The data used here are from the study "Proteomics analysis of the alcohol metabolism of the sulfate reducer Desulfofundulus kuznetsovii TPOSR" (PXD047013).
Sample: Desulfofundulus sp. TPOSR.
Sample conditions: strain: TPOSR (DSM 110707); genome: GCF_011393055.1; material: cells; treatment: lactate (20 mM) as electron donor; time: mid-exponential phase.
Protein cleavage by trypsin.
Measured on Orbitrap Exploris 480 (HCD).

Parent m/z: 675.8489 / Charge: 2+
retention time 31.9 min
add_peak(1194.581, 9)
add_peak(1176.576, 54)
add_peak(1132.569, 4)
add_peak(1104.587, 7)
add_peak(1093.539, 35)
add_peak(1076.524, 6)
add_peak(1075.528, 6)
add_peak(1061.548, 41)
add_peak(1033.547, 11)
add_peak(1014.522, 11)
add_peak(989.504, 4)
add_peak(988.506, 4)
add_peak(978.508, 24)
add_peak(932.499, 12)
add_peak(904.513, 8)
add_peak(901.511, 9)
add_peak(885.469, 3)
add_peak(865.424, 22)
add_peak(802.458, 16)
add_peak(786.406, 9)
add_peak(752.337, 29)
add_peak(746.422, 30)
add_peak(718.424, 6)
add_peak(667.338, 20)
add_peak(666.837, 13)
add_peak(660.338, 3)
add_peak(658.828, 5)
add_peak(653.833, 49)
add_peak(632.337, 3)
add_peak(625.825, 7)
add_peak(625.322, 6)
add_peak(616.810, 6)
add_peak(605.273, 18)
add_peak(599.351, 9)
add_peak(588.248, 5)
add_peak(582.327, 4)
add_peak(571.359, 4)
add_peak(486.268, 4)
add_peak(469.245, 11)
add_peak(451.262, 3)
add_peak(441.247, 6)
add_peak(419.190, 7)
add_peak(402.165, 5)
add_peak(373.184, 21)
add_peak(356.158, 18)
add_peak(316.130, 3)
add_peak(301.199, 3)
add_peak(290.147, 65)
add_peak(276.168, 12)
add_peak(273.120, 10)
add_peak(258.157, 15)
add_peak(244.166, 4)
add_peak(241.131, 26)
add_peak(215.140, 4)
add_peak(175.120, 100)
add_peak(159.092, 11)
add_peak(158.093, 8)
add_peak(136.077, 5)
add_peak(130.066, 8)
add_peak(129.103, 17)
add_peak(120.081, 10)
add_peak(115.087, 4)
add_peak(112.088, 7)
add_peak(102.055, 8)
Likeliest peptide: TRDLLFWEDR
Match probability: 99%
Competing matches: -
Modifications: none; Calculated monoisotopic mass: 1349.6728 Da; Precursor mass error: +7.7 ppm; Backbone bonds with an ion: 9 of 9; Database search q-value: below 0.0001; Observed mass: 1349.683 Da; Residues the ladder does not order: none
Assigned peaks: 102.06: immonium E; 112.09: immonium R-NH3; 120.08: immonium F; 158.09: y1-NH3; 159.09: immonium W; 175.12: y1; 241.13: b2-NH3; 258.16: b2; 273.12: y2-NH3; 290.15: y2; 316.13: int WE; 356.16: b3-NH3; 373.18: b3; 402.17: y3-NH3; 419.19: y3; 469.25: b4-NH3; 486.27: b4; 571.36: a5; 582.33: b5-NH3; 588.25: y4-NH3; 599.35: b5; 605.27: y4; 616.81: y9-NH3++; 625.32: y9++; 625.83: y9++ iso1; 666.84: precursor-H2O++; 667.34: precursor-NH3++; 718.42: a6; 746.42: b6; 752.34: y5; 865.42: y6; 904.51: a7; 932.50: b7; 978.51: y7; 1033.55: a8; 1061.55: b8; 1075.53: y8-H2O; 1076.52: y8-H2O iso1; 1093.54: y8; 1176.58: b9